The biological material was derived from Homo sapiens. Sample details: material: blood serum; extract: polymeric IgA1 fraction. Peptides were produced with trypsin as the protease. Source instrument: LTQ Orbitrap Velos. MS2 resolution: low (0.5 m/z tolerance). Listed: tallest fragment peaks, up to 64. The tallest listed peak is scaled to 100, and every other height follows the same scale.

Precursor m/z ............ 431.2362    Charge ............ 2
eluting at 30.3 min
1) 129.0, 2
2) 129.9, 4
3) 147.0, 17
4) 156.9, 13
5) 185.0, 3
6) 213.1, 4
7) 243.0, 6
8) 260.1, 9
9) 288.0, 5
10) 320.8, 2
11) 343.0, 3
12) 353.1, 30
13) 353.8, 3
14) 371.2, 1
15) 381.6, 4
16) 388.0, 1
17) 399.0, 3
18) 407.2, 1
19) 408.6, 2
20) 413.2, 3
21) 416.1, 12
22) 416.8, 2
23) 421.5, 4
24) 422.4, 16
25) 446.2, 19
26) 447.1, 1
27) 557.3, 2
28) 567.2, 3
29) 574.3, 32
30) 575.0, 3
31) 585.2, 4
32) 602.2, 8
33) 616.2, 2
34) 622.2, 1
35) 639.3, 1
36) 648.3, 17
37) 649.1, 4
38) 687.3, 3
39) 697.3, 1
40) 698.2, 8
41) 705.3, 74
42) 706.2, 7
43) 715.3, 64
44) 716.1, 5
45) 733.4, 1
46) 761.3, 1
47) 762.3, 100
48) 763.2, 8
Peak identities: y(1)-NH3 (129.9) | y(1) (147.0) | y(2) or a(2) (260.1) | b(2) (288.0) | y(6) 2+ (353.1) | precursor-H2O 2+ (422.4) | y(5)-NH3 (557.3) | y(5) (574.3) | b(5)-NH3 (585.2) | b(5) (602.2) | b(6)-H2O (697.3) | b(6)-NH3 (698.2) | y(6) (705.3) | y(6) isotope (706.2) | b(6) (715.3) | b(6) isotope (716.1)
ID: RMAQDLK
Reliability: 0.80